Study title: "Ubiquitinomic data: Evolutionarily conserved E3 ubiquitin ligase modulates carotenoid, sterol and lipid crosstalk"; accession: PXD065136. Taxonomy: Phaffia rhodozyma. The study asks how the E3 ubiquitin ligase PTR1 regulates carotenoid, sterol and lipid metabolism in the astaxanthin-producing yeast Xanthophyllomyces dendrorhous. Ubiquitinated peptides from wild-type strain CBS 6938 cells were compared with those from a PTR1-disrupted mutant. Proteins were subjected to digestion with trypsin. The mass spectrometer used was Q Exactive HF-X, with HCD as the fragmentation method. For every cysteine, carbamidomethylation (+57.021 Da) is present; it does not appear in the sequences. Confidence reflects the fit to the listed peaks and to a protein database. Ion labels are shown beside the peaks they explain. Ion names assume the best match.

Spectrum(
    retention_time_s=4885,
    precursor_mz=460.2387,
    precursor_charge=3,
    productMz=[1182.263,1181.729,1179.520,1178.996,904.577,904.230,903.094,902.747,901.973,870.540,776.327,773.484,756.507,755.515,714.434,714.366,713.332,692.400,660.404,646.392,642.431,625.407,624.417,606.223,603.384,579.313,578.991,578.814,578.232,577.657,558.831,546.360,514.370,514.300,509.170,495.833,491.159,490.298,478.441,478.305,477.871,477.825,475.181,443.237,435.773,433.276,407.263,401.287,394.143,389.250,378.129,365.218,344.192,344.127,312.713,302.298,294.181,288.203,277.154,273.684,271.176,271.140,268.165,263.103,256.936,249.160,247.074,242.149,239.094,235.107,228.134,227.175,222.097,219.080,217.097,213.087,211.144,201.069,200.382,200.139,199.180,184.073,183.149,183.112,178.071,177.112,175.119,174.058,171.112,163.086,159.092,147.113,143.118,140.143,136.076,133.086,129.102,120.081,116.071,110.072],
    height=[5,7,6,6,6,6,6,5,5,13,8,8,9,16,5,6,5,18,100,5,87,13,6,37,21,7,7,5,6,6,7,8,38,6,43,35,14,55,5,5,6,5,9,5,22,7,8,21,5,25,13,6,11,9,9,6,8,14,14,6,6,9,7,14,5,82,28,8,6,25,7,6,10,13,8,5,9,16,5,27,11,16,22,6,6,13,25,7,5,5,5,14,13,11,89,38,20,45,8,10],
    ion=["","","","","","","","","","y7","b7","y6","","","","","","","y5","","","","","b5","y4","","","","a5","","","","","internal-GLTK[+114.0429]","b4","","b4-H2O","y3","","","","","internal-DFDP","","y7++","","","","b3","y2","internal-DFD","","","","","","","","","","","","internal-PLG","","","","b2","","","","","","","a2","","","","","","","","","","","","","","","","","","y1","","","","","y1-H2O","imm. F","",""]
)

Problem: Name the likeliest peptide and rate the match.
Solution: MDFDPLGLTK[+114.0429]K, very high, 99%
Likely interfering peptide: YLQLILR, charge 2, m/z 459.79; its peaks: y1 175.119, b2 277.154, y2 288.203, y3 401.287, y4 514.370, y5 642.431, y6 755.515